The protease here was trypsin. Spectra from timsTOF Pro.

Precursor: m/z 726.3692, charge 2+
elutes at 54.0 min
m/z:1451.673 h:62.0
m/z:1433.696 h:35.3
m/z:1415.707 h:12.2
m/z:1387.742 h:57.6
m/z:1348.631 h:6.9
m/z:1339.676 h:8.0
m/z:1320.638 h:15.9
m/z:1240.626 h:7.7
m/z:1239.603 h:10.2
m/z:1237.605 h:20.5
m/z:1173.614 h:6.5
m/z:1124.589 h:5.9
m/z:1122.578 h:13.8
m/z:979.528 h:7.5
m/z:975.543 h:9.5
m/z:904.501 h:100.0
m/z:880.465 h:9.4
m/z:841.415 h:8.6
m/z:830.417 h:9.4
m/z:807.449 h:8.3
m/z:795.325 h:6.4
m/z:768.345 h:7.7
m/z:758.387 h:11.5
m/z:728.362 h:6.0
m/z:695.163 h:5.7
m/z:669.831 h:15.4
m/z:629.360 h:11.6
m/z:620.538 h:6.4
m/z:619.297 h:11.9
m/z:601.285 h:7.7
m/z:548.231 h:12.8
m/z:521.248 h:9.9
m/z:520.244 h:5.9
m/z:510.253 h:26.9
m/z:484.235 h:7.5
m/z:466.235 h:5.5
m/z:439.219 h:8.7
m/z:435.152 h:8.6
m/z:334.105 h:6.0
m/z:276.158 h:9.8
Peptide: LTDM[Oxidation]APLAIAYEK 0.99
Monoisotopic mass: 1450.7378 Da; Share of listed intensity explained: 51%; Cleavages seen: 10 of 12; Neutral mass: 1450.724 Da; Order not fixed by the main ion series: A8-I9, E12-K13
What each peak is: y2+ = 276.158 | internal-DM[Oxidation]A = 334.105 | internal-TDM[Oxidation]A = 435.152 | y3+ = 439.219 | b5-CH4SO+ = 484.235 | y4+ = 510.253 | a5+ = 520.244 | b5+ = 548.231 | y11++ = 619.297 | internal-PLAIAY = 629.360 | y12++ = 669.831 | b7+ = 758.387 | y7+ = 807.449 | y8+ = 904.501 | y9+ = 975.543 | y10+ = 1122.578 | y11-CH4SO+ = 1173.614 | y11+ = 1237.605 | y12-H2O+ = 1320.638